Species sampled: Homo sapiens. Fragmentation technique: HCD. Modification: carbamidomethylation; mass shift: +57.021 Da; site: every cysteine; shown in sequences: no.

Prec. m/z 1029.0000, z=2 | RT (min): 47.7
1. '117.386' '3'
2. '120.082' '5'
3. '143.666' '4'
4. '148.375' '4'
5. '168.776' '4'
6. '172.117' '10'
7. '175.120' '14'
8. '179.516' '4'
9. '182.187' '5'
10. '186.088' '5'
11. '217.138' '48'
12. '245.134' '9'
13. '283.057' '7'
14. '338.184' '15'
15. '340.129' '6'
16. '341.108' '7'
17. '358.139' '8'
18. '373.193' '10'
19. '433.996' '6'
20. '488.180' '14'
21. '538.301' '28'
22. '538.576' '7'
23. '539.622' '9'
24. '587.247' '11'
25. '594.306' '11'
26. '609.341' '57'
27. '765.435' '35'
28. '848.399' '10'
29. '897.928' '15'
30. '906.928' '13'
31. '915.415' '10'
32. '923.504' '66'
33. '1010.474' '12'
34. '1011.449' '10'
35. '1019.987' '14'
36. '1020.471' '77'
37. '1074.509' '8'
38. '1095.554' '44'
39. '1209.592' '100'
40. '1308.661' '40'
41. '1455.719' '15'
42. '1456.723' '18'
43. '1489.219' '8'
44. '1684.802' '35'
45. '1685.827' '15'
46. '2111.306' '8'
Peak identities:
175.120,y1 +R
338.184,y2 +Y
538.301,y4 +SI
609.341,y5 +A
765.435,y7 +GV
923.504,y9 +GT
1095.554,y11 +GD
1209.592,y12 +N
1308.661,y13 +V
1455.719,y14 +F
1684.802,y17 +GGD
906.928,y18(2+) +Q
245.134,b2 +MI
373.193,b3 +Q
848.399,b8
897.928,y18-H2O(2+)
217.138,a2
1019.987,p-H2O(2+)
1020.471,p-NH3(2+)
186.088,int QG
358.139,int QGGD
120.082,immonium F
1456.723,y14+i
Candidate: MIQGGDFVNGDGTGVASIYR [99%]
Modified residues: none
Formula: C88H137N25O30S
Precursor error: +8.3 ppm
Share of listed intensity explained: 79%
Bond coverage: 12 of 19
From protein: Peptidyl-prolyl cis-trans isomerase H (PPIH, O43447)
Stretches of unproven order: M1-I2, G4-D6, G10-D11, G12-T13, G14-V15, S17-I18